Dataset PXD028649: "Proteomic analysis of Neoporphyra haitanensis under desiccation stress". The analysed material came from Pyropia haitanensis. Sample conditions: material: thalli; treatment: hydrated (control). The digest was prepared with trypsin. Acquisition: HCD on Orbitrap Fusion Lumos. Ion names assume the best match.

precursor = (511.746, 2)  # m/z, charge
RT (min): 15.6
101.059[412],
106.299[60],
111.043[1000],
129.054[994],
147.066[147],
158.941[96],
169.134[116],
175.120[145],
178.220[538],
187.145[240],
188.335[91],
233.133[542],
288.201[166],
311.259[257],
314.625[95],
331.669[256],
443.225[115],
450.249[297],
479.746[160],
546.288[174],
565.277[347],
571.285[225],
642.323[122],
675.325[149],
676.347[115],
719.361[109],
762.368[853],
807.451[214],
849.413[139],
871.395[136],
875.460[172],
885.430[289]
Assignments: y1+ 175.12, a2+ 233.13, y2+ 288.20, parent-CH4SO++ 479.75, y4+ 546.29, y5+ 675.33, y6+ 762.37, y7+ 875.46
Proposed peptide: M(ox)LSEEELR 0.99
Mods: oxidation on M1
Formula: C41H71N11O17S
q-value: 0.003
Protein: Uncharacterized protein (I4F81_004576, A0ACC3BVU0)
Position in protein: 110-117